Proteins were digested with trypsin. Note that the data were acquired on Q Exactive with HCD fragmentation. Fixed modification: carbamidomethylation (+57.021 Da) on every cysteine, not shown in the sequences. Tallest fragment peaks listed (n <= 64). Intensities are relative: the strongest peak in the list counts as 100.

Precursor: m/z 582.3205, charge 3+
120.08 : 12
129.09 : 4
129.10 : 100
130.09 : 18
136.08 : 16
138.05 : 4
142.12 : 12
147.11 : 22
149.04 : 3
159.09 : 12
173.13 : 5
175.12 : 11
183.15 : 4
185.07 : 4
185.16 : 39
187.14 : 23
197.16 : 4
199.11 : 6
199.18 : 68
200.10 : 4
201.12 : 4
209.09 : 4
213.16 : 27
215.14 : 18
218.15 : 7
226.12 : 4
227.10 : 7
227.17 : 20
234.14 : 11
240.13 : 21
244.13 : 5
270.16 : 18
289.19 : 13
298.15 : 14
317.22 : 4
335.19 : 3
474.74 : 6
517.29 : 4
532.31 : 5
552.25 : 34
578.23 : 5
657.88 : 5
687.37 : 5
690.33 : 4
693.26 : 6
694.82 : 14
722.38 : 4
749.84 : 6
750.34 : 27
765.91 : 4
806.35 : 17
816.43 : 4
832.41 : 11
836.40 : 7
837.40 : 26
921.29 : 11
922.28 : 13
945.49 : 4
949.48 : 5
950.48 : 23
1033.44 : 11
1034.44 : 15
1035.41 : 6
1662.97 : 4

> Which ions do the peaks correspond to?
147.11 (y(1) +K), 234.14 (y(2) +S), 532.31 (y(5) +AQV), 832.41 (y(8) +DNA), 945.49 (y(9) +L), 657.88 (y(12)(2+) +KQI), 765.91 (y(14)(2+) +TD), 816.43 (y(15)(2+) +T), 215.14 (b(2) +IT), 687.37 (b(6)), 129.10 (y(1)-H2O), 130.09 (y(1)-NH3), 187.14 (a(2))

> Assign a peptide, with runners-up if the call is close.
ITTDKQILDNAAQVSK - confident

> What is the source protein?
UDP-glucuronosyltransferase (TRIADDRAFT_62077, B3SCS2, Trichoplax adhaerens), residues 415 to 430.

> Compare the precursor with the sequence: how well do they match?
Theory gives m/z 582.3195; the error is then +1.7 ppm.